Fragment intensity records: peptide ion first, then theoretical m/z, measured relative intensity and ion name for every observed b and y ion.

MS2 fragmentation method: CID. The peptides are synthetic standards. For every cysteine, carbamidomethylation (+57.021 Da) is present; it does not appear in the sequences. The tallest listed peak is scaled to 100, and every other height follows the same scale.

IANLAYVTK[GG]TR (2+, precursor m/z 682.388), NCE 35
{276.167, 16} (y2)
{299.171, 21} (b3)
{412.255, 13} (b4)
{441.246, 2} (y6^2)
{476.764, 3} (y7^2)
{483.293, 23} (b5)
{518.305, 34} (y3)
{533.306, 7} (y8^2)
{590.328, 15} (y9^2)
{595.332, 2} (b10^2)
{619.352, 71} (y4)
{625.846, 25} (y10^2)
{646.356, 27} (b6)
{718.421, 56} (y5)
{745.424, 14} (b7)
{846.472, 7} (b8)
{881.484, 100} (y6)
{952.521, 59} (y7)
{1065.605, 7} (y8)
{1088.610, 14} (b9)
{1179.648, 3} (y9)
{1189.658, 6} (b10)

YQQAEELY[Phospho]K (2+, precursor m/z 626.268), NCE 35
{292.129, 100} (b2)
{381.159, 3} (y5^2)
{390.142, 34} (y2)
{420.188, 29} (b3)
{480.707, 4} (y7^2)
{491.225, 20} (b4)
{503.227, 26} (y3)
{544.737, 29} (y8^2)
{620.267, 8} (b5)
{632.269, 1} (y4)
{749.310, 6} (b6)
{761.312, 30} (y5)
{832.349, 71} (y6)
{862.394, 3} (b7)
{960.407, 22} (y7)
{1088.466, 1} (y8)
{1105.424, 2} (b8)

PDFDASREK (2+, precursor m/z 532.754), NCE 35
{213.087, 23} (b2)
{276.155, 2} (y2)
{295.666, 4} (y5^2)
{360.155, 9} (b3)
{426.714, 100} (y7^2)
{432.257, 5} (y3)
{459.701, 5} (b8^2)
{475.182, 35} (b4)
{484.228, 22} (y8^2)
{519.289, 16} (y4)
{546.219, 3} (b5)
{590.326, 39} (y5)
{633.251, 1} (b6)
{705.353, 25} (y6)
{789.353, 5} (b7)
{852.421, 52} (y7)
{918.395, 11} (b8)
{967.448, 13} (y8)

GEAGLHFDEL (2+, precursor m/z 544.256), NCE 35
{187.071, 26} (b2)
{258.108, 13} (b3)
{261.145, 9} (y2)
{315.130, 3} (b4)
{376.171, 2} (y3)
{414.188, 16} (b8^2)
{428.214, 8} (b5)
{451.224, 45} (y8^2)
{478.709, 96} (b9^2)
{515.746, 3} (y9^2)
{523.240, 17} (y4)
{565.273, 19} (b6)
{660.299, 21} (y5)
{712.341, 9} (b7)
{773.383, 6} (y6)
{827.368, 54} (b8)
{830.404, 36} (y7)
{901.441, 60} (y8)
{956.411, 100} (b9)

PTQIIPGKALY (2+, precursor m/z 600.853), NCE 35
{182.081, 6} (y1)
{199.108, 2} (b2)
{295.165, 3} (y2)
{324.689, 2} (y6^2)
{327.166, 18} (b3)
{440.250, 39} (b4)
{453.774, 5} (b9^2)
{501.803, 9} (y9^2)
{510.316, 18} (b10^2)
{551.319, 3} (y5)
{552.327, 3} (y10^2)
{553.334, 62} (b5)
{648.372, 100} (y6)
{650.387, 3} (b6)
{761.456, 26} (y7)
{835.504, 2} (b8)
{874.540, 11} (y8)
{906.541, 5} (b9)
{1002.598, 5} (y9)
{1019.625, 14} (b10)